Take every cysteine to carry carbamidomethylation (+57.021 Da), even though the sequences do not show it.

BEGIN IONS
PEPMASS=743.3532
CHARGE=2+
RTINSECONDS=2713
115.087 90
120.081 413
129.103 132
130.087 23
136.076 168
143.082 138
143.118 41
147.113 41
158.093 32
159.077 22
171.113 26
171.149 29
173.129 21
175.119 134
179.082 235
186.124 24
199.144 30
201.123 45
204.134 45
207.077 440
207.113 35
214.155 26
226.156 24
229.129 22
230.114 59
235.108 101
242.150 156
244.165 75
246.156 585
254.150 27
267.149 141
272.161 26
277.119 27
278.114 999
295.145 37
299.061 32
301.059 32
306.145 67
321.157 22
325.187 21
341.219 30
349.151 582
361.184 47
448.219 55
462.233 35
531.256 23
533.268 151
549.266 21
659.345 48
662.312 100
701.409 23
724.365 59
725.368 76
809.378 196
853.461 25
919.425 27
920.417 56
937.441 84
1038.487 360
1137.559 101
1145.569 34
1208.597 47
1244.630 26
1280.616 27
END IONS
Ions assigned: 278.114 -> b2, 246.156 -> y2, 349.151 -> b3, 207.077 -> b1, 120.081 -> F immonium, 1038.487 -> y9, 179.082 -> a1, 809.378 -> y7, 136.076 -> Y immonium, 242.150 -> internal-AAV, 533.268 -> y5, 143.082 -> internal-AA, 175.119 -> y1, 1137.559 -> y10, 662.312 -> y6, 115.087 -> internal-AA-CO, 937.441 -> y8, 230.114 -> internal-TQ, 920.417 -> y8-NH3, 448.219 -> b4, 1208.597 -> y11, 361.184 -> y3, 201.123 -> internal-VT, 143.118 -> internal-AV-CO, 462.233 -> y4, 158.093 -> y1-NH3, 277.119 -> internal-FE, 254.150 -> internal-AVT-H2O, 919.425 -> y8-H2O, 171.113 -> internal-AV, 272.161 -> internal-AVT, 531.256 -> b5-H2O, 229.129 -> y2-NH3, 321.157 -> a3, 173.129 -> internal-VT-CO, 549.266 -> b5
Rank 1: [+43.0058]-YAAVTQFEATDAR
Confidence: near certain
Chemical formula: C64H96N18O23; Calculated mass: 1484.6896 Da; Bond coverage: 12 of 12; Neutral mass: 1484.692 Da; Residues the ladder does not order: none

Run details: Origin (species): Homo sapiens. Sample details: material: lung tissue; clinical group: lung squamous cell carcinoma tumor; method: label-free LC-MS/MS, Q Exactive, basic reversed-phase fractionation; fraction: bRPLC fraction 08. The proteins had been digested by trypsin. Tandem mass spectra were obtained by HCD.